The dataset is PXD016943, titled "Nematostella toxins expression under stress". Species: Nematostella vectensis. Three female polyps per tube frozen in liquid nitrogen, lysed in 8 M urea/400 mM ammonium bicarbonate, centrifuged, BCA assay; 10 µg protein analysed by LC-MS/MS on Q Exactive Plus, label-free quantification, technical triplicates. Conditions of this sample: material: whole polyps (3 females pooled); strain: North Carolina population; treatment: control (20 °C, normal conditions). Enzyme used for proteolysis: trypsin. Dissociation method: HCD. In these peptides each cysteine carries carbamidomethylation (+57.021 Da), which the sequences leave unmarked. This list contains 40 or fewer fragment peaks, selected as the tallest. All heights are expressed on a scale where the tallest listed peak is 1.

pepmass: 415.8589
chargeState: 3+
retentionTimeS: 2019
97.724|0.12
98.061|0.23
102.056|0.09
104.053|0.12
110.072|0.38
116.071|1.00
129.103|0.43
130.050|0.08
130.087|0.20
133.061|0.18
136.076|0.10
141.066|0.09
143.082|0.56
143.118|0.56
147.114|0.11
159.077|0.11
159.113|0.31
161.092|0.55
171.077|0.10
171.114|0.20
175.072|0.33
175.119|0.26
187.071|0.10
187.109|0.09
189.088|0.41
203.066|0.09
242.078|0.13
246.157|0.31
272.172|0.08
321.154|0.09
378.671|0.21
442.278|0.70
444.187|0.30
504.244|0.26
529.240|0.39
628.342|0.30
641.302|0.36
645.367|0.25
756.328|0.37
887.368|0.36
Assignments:
102.056	imm E
104.053	imm M
110.072	imm H
141.066	internal TG-H2O
143.118	internal GI-CO
159.077	internal TG
161.092	a2
171.077	b2-H2O
171.114	internal GI
175.119	y1
189.088	b2
246.157	y2
321.154	y5²⁺
378.671	y6²⁺
444.187	y7²⁺
504.244	y4
529.240	y9²⁺
641.302	y5
756.328	y6
887.368	y7
Peptide: STGIMDHEEAR
Conf.: 0.99
Modified residues: none; Molecular formula: C49H80N16O20S; Calculated monoisotopic mass: 1244.5456 Da; Precursor mass error: +7.5 ppm; Share of listed intensity explained: 50%; Bonds covered: 7 of 10; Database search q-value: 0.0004; Source protein: 40S ribosomal protein S15a (NEMVEDRAFT_v1g159589, A7RJV0); Residues: 107-117; Taxon: Nematostella vectensis; Residues the ladder does not order: S1-T2, G3-I4